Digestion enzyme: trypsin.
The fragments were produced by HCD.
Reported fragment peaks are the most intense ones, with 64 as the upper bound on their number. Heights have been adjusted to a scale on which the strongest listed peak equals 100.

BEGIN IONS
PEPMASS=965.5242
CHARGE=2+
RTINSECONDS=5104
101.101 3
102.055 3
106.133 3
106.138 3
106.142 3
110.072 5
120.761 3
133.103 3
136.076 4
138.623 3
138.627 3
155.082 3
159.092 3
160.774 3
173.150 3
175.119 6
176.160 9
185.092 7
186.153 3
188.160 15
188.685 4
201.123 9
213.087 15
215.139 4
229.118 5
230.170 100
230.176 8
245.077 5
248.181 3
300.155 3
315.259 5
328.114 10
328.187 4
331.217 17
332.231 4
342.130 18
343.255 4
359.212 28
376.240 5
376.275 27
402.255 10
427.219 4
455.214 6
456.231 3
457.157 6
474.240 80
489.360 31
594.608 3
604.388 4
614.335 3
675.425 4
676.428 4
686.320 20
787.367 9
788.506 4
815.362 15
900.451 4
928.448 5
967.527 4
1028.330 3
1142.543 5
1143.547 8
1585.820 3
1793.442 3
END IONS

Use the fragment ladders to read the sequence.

The neutral mass is 1929.034 Da for the 2+ precursor at m/z 965.5242.

Reading from the C-terminal end, the y series starts at water plus a proton (19.018):
y1 376.275: +357.257 = K(+229.16)
y2 489.360: +113.085 = L/I
y3 604.388: +115.028 = D
y4 675.425: +71.037 = A
y5 788.506: +113.081 = L/I
Between the last y ion and the whole peptide (MH+): 1141.54 = an unread stretch

In the b series, reading runs from the N-terminus and begins at a proton (1.007):
b1 359.212: +358.205 = E with the terminal +229.16
b2 474.240: +115.028 = D
b4 686.320: +212.080 = possibly D + P
b5 815.362: +129.042 = E
b6 928.448: +113.086 = L/I
b8 1142.543: +214.095 = possibly D + V

Reading, N- to C-terminus: [TMT6plex]-ED<gap 212.080>EL<gap 214.095>LADLK[TMT6plex] (unresolved stretches are given as masses). I and L are not distinguished.

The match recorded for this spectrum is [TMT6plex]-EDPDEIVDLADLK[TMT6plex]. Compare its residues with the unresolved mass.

Gap 212.080 -> PD (212.080)
Gap 214.095 -> VD (214.095)
The peptide's calculated mass is 1929.035 Da.

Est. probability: 99%
Fragment annotation:
* 376.275 = y1
* 489.360 = y2
* 604.388 = y3
* 675.425 = y4
* 788.506 = y5
* 359.212 = b1
* 474.240 = b2
* 686.320 = b4
* 815.362 = b5
* 928.448 = b6
* 1142.543 = b8
* 456.231 = b2-H2O
* 331.217 = a1
* 787.367 = a5
* 900.451 = a6
* 300.155 = int(DLA)
* 328.114 = int(DPD)
* 328.187 = int(IVD)
* 342.130 = int(PDE)
* 455.214 = int(PDEI)
* 457.157 = int(DPDE)
* 102.055 = immonium E
* 230.170 = whole tag
* 1143.547 = b8 isotope